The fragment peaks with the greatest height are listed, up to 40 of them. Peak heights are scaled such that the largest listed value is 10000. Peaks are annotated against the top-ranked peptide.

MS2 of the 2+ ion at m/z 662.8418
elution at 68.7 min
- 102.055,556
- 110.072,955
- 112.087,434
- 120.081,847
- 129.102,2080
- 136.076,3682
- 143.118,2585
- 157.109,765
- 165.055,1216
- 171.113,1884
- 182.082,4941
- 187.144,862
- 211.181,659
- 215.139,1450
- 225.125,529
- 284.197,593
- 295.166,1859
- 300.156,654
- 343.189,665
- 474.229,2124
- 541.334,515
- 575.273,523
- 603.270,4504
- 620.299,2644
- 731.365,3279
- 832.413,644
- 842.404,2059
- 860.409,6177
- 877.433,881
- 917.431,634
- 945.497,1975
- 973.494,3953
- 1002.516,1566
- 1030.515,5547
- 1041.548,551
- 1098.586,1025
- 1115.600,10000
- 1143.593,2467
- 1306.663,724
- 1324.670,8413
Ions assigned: 102.055 = Imm-E, 112.087 = Imm-R-NH3, 136.076 = Imm-Y, 143.118 = internal LG-CO, 171.113 = internal LG, 182.082 = y1, 284.197 = internal LGL, 295.166 = y2, 300.156 = internal ELG, 343.189 = b2, 474.229 = b3, 575.273 = a4, 603.270 = b4, 731.365 = b5, 832.413 = a6, 842.404 = b6-H2O, 860.409 = b6, 945.497 = a7, 973.494 = b7, 1002.516 = a8, 1030.515 = b8, 1115.600 = a9, 1143.593 = b9, 1324.670 = precursor
Peptide call: RWMEKELGLY
Chance of being right: 99%
Mods: none
Error: +3.4 ppm
Intensity explained: 81%
Backbone bonds with an ion: 8 of 9
Source protein: Lysine-specific demethylase 5C (KDM5C, P41229)
Position in protein: 1117-1126
Species: Homo sapiens
Measured neutral mass: 1323.669 Da
Order not shown by the fragments: R1-W2

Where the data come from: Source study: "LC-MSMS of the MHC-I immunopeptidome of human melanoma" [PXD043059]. The sample is from Homo sapiens. Recorded for this sample: extract: MHC class I immunoprecipitated peptides. Proteolytic digestion was not part of the sample preparation. Mass spectrometer used: orbitrap.